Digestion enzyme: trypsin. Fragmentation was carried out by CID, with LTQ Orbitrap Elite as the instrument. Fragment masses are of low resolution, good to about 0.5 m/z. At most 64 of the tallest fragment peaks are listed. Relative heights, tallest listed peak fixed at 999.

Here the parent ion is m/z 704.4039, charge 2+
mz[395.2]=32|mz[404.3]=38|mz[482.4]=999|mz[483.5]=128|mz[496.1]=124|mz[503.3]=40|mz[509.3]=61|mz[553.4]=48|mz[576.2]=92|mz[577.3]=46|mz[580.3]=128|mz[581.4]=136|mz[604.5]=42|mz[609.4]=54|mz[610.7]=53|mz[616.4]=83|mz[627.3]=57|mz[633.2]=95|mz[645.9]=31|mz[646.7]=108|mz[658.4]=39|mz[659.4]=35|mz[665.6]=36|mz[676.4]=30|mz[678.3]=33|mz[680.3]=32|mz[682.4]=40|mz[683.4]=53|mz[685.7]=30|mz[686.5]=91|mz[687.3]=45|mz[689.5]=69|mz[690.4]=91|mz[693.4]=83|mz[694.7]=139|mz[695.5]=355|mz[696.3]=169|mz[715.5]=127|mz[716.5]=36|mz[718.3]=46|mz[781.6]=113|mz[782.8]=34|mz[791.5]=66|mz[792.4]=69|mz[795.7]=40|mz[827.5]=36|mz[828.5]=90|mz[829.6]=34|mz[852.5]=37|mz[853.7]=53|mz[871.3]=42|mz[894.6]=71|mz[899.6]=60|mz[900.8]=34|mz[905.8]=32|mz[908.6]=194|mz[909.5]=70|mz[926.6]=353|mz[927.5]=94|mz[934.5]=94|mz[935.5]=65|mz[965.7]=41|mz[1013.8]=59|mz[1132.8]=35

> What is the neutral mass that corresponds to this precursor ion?
1406.793 Da, obtained as 2 × (m/z − 1.00728).

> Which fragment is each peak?
- 482.4: y4
- 581.4: y5
- 781.6: y7
- 894.6: y8
- 965.7: y9
- 576.2: y11²⁺
- 627.3: b7
- 827.5: b9
- 926.6: b10
- 1132.8: y11-H2O
- 609.4: b7-H2O
- 908.6: b10-H2O
- 686.5: a8
- 695.5: prec-H2O²⁺
- 782.8: y7 iso1
- 927.5: b10 iso1

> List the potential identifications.
#1 EGAGQALSLVPPLR | 0.99